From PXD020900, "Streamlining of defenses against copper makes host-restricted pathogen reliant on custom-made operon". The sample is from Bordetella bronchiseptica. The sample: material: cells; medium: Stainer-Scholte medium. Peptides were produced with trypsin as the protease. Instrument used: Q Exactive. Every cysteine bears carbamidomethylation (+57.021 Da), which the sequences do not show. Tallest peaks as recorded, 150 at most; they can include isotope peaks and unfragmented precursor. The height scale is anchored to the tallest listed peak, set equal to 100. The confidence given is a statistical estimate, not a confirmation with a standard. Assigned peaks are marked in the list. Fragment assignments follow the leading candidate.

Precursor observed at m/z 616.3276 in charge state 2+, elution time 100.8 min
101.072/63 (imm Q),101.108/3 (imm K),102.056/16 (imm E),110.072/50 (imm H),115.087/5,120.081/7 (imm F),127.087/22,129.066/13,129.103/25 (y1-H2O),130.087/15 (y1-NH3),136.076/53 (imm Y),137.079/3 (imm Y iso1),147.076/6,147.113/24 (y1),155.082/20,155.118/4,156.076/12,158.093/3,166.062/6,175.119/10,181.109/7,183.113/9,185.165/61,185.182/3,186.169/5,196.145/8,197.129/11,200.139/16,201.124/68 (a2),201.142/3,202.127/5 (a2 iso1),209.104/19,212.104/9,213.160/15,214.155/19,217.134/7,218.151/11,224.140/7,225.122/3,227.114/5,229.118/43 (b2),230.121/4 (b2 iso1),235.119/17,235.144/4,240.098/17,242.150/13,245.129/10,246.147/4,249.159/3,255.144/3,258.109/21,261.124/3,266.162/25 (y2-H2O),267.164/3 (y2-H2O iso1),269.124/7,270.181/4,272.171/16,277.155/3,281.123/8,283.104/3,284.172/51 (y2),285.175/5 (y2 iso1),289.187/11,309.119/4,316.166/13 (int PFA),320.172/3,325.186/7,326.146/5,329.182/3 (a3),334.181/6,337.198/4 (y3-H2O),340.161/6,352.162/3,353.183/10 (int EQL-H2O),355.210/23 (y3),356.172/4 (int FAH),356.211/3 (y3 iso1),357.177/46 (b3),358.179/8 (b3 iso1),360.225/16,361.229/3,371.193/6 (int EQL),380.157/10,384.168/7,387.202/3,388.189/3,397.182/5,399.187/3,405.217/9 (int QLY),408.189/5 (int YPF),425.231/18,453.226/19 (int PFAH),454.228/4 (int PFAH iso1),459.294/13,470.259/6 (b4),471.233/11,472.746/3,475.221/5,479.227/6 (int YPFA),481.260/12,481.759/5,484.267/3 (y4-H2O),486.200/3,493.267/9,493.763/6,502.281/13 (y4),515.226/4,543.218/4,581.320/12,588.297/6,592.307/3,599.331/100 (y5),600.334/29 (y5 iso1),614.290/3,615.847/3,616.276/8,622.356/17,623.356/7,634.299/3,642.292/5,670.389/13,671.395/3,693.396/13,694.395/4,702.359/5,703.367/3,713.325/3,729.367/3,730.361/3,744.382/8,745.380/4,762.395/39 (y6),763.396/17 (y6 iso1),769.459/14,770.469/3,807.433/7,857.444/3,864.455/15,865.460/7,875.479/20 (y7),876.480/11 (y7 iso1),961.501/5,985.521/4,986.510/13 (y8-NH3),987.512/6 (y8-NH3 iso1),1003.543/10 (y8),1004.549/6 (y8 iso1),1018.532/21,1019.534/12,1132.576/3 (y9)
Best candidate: VEQLYPFAHK (high)
Elemental formula: C59H86N14O15 | Share of listed intensity explained: 51% | Bond coverage: 9 of 9 | Order taken from the database: none
Looks chimeric with: IVGPGNAYVAAAK, 2+, precursor 615.85. Ions: b2 213.16, y2 218.15, b3 270.18, y3 289.19, y4 360.23, y5 459.29, y6 622.36, y7 693.40, y8 807.43, y9 864.46, y11 1018.53